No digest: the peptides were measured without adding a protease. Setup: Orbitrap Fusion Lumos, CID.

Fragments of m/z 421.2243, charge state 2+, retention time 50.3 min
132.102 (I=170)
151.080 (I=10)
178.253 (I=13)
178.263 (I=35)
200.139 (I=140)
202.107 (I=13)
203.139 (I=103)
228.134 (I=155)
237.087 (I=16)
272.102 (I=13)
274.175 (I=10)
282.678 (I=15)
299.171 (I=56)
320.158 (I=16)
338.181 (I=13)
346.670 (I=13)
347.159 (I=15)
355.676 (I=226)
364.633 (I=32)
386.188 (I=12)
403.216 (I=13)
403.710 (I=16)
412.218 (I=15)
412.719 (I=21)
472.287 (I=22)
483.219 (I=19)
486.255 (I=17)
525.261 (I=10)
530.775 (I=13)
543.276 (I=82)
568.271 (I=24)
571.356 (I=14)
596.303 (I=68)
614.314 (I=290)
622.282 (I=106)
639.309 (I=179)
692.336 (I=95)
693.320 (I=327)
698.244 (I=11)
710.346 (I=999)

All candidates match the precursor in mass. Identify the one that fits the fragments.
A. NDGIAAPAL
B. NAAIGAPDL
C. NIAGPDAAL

The answer is C.

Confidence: 99%
Identified fragments:
710.346,b8
693.320,b8-NH3
614.314,y7
639.309,b7
132.102,y1
228.134,b2
200.139,a2
622.282,b7-NH3
203.139,y2
692.336,b8-H2O
543.276,y6
596.303,y7-H2O
299.171,b3
568.271,b6
486.255,y5
412.218,parent-H2O++
338.181,b4-H2O
274.175,y3
525.261,y6-H2O